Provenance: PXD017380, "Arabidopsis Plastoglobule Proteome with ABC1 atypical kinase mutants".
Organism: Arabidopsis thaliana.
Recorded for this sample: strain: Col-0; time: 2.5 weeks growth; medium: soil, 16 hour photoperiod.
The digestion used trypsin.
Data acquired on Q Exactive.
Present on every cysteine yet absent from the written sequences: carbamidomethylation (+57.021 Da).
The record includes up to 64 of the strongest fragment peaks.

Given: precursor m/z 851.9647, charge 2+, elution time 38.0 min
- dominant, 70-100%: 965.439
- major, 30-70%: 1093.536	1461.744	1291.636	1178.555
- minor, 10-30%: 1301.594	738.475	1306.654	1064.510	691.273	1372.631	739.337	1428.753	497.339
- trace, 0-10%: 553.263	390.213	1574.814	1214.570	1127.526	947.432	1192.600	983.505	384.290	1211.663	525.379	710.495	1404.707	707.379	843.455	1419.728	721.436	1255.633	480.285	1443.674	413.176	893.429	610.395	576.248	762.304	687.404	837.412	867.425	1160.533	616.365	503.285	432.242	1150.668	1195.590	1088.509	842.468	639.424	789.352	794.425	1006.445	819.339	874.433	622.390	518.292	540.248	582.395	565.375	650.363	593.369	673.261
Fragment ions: y5 553.263, y6 739.337, y8 965.439, y9 1064.510, y10 1178.555, y11 1291.636, y12 1404.707, y13 1461.744, y14 1574.814, b5 525.379, b6 639.424, b10 1150.668, b12 1428.753, y8-H2O 947.432, y10-H2O 1160.533, b6-NH3 622.390, parent-NH3 2+ 843.455, int PEWY 576.248, int PEWYD 691.273
Putative IDs:
- KIGIINVPEWYDAGK (confidence 99%)
Theoretical neutral mass: 1701.9090 Da
Matched intensity: 50%
Cleavages seen: 10 of 14
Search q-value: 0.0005
Measured neutral mass: 1701.915 Da
Peptide ends: one end was not made by the enzyme